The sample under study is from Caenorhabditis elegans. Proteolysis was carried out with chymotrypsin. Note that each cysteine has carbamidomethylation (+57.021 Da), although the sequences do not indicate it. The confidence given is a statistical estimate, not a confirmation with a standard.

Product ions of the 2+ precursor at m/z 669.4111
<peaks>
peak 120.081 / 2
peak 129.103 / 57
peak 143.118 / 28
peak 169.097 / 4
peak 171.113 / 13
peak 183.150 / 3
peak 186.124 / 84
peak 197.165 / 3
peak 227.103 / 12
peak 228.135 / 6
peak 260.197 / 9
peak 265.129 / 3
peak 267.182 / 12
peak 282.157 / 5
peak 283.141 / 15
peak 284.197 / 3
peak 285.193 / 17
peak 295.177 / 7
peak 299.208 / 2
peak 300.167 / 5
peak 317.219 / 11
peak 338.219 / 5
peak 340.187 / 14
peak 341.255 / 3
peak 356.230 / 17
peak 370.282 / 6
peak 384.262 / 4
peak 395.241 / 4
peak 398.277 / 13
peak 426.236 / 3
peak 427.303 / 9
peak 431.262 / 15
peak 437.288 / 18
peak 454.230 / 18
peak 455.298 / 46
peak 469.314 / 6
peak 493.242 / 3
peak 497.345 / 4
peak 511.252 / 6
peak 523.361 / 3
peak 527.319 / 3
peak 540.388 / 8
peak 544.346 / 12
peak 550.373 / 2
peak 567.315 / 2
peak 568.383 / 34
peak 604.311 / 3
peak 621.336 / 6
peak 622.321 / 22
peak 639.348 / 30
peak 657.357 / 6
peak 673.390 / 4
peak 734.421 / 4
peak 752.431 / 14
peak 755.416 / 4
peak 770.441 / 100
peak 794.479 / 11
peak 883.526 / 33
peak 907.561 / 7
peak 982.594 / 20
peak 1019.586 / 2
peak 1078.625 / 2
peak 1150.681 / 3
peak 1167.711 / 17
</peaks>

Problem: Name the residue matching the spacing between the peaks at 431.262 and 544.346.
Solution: The two peaks differ by 113.084; this matches leucine or isoleucine (L/I), residue mass 113.084.

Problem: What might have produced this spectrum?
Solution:
1) AVGKVIPELNGKL - 0.99

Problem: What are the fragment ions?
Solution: 770.44 y7, 186.12 internal GK, 455.30 b5, 568.38 b6, 883.53 y8, 639.35 internal PELNGK, 143.12 a2, 982.59 y9, 437.29 b5-H2O, 454.23 internal PELN, 356.23 b4, 1167.71 y11, 285.19 internal VGK, 431.26 y4, 752.43 y7-H2O, 340.19 internal IPE, 171.11 b2, 398.28 internal GKVI, 544.35 y5, 227.10 internal PE, 794.48 b8, 317.22 y3, 427.30 a5, 260.20 y2, 540.39 a6, 907.56 b9, 228.14 b3, 511.25 internal PELNG, 300.17 internal NGK, 338.22 b4-H2O, 673.39 y6, 384.26 internal VGKV, 341.26 internal KVI, 1150.68 y11-NH3, 527.32 y5-NH3, 1078.63 b11, 299.21 y3-H2O, 550.37 b6-H2O

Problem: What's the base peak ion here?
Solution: The signal at m/z 770.441 corresponds to y7, namely the last 7 residues (PELNGKL), charge 1+.